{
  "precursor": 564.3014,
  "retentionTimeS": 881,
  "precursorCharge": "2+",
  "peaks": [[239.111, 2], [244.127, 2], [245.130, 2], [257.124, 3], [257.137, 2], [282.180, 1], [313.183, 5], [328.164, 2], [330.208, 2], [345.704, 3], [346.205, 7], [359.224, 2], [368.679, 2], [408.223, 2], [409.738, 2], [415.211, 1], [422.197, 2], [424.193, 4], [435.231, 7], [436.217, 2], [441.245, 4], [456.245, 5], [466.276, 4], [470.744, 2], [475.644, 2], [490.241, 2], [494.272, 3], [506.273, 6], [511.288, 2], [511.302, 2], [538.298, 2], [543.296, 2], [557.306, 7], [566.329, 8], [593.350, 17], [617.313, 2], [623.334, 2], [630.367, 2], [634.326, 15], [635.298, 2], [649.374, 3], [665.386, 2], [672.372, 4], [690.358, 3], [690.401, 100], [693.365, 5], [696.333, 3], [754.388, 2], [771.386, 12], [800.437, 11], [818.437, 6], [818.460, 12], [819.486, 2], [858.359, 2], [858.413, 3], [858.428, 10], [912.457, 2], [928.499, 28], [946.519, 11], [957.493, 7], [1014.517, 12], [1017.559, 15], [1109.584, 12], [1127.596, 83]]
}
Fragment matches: 435.231 [y3 +PYR], 506.273 [y4 +A], 634.326 [y5 +Q], 771.386 [y6 +H], 858.428 [y7 +S], 957.493 [y8 +V], 1014.517 [y9 +G], 494.272 [b5], 693.365 [b7 +QA], 617.313 [y5-NH3], 470.744 [y8-NH3(2+)], 466.276 [a5], 1127.596 [precursor]
ID: LGVSHQAPYR
Match confidence: 0.99
Also possible: none
Modifications: none
Molecular formula: C50H78N16O14
Calculated mass: 1126.5883 Da
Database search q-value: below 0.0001
Protein match: TetR-family transcriptional regulator (CCNA_02424, A0A0H3C918)
Location: 37-46
Order not fixed by the main ion series: P8-R10

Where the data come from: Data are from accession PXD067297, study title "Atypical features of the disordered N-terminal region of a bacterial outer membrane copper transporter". The specimen is from Caulobacter vibrioides NA1000. Sample conditions: strain: NA1000; medium: PYE. Digestion protease: trypsin. Instrument for these spectra: timsTOF Pro.